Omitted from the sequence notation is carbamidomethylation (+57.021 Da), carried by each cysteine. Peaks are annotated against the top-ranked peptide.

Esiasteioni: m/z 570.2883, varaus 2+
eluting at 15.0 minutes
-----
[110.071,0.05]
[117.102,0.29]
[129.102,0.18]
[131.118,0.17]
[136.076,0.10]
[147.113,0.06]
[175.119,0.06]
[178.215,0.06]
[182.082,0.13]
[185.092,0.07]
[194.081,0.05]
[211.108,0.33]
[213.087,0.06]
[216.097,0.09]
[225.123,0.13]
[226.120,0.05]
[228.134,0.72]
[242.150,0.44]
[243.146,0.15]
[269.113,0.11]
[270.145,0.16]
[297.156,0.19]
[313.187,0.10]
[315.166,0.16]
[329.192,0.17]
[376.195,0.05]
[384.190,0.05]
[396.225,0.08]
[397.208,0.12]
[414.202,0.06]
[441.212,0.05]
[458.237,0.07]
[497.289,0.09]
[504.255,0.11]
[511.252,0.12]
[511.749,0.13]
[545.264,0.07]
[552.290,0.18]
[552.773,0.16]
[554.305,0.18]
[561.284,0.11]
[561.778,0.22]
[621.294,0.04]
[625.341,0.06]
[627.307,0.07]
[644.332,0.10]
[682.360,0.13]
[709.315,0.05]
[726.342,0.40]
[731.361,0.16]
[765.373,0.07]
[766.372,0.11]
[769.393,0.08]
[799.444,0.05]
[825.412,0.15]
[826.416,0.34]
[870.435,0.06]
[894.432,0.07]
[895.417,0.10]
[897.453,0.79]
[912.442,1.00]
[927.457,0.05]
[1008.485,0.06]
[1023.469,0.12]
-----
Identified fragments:
mz,ion
182.082,y1 +Y
269.113,y2 +S
397.208,y3 +K
511.252,y4 +N
726.342,y6 +SQ
825.412,y7 +V
912.442,y8 +S
228.134,b2 +VQ
315.166,b3 +S
621.294,y5-18
709.315,y6-17
894.432,y8-18
895.417,y8-17
1023.469,y9-17
511.749,y9-18^2
211.108,b2-17
297.156,b3-18
396.225,b4-18
561.284,parent-18^2
561.778,parent-17^2
216.097,internal QS
243.146,internal NK
458.237,internal SQNK
136.076,Y immonium
Matches:
#1 VQSVSQNKSY (almost certain, 99%)
Modified residues: none | Formula: C48H78N14O18 | Theoretical neutral mass: 1138.5619 Da | Error: +0.2 ppm | Explained intensity: 48% | Cleavages seen: 7 of 9 | Neutral mass: 1138.562 Da | Termini: one end was not made by the enzyme

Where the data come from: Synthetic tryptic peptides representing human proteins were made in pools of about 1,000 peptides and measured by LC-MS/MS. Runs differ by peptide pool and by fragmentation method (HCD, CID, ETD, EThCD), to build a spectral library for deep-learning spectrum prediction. Conditions of this sample: run type: standard; material: synthetic tryptic peptide pool. Note that the data were acquired on Orbitrap Fusion ETD with HCD fragmentation. The peptides are synthetic standards.